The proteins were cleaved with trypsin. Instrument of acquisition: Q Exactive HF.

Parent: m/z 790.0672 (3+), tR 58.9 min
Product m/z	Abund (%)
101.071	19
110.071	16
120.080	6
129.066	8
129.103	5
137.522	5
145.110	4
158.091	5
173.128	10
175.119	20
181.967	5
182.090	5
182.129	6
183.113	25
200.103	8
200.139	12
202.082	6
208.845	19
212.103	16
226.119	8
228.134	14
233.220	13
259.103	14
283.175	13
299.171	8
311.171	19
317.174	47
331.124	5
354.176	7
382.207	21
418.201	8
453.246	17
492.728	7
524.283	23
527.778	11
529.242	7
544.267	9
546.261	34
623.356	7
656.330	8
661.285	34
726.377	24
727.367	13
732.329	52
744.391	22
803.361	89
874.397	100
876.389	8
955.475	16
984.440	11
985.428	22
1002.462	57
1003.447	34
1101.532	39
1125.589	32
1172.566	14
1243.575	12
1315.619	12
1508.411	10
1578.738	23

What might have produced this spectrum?
ATGSNLTVPGGVAAAVQAAADQNER
Certainty: 99%
Lower-ranked matches: nothing close

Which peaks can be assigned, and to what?
101.071 (imm(Q)); 158.091 (y1-NH3); 175.119 (y1); 200.103 (QA internal); 200.139 (NL-CO internal); 202.082 (SN internal); 212.103 (b3-H2O); 228.134 (NL internal); 259.103 (GSN internal); 299.171 (AVQ internal); 311.171 (VPGG internal); 382.207 (PGGVA internal); 418.201 (y3); 453.246 (PGGVAA internal); 492.728 (y9-H2O 2+); 529.242 (y4-NH3); 544.267 (b6); 546.261 (y4); 661.285 (y5); 726.377 (b8-H2O); 727.367 (b8-NH3); 732.329 (y6); 744.391 (b8); 803.361 (y7); 874.397 (y8); 955.475 (b11); 984.440 (y9-H2O); 985.428 (y9-NH3); 1002.462 (y9); 1101.532 (y10); 1125.589 (b13); 1172.566 (y11)

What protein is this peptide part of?
SMP domain-containing protein (TRITD_5Av1G203100, A0A9R0U0H1, Triticum turgidum), residues 174 to 198; it is shared, with other genes numbering 1.

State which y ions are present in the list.
y1, y3, y4, y5, y6, y7, y8, y9, y10 and y11.

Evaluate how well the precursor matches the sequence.
The deviation from the calculated m/z of 790.0666 is +0.8 ppm.

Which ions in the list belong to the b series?
b6, b8, b11 and b13.